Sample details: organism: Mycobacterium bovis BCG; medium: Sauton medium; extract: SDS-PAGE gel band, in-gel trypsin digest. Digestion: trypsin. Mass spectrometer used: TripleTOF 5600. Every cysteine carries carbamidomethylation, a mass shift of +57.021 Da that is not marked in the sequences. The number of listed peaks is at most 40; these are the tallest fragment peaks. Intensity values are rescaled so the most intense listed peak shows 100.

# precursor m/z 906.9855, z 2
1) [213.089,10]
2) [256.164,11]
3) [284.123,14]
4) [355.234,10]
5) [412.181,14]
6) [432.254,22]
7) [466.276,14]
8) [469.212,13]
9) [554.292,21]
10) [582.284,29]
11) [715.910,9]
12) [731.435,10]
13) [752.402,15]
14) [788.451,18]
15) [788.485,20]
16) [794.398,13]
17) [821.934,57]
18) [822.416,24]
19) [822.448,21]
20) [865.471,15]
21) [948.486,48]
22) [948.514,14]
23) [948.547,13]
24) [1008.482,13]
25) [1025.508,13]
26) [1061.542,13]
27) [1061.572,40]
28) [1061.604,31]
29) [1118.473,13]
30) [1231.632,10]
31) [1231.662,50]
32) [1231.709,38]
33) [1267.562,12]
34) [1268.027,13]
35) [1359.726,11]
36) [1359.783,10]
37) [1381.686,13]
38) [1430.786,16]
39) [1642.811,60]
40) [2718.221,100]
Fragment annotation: {"y4": 432.254, "y7": 731.435, "y8": 788.451, "y9": 948.486, "y10": 1061.572, "y12": 1231.662, "y13": 1359.726, "y14": 1430.786, "y16 2+": 821.934, "b6": 582.284, "b8": 752.402, "b9": 865.471, "b10": 1025.508, "b14": 1381.686, "b10-NH3": 1008.482, "a6": 554.292, "PDA internal": 284.123, "PDAQ internal": 412.181}
Interpretation: GLPDAQGILCGSIVSGLR (confident)
PTMs: only the fixed ones
Calculated monoisotopic mass: 1811.9564 Da
Precursor error: +0.0 ppm
Cleavages seen: 9 of 17
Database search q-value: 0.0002
Neutral mass: 1811.956 Da
Stretches of unproven order: G1-L2, P3-D4, G7-I8, S12-V14, S15-R18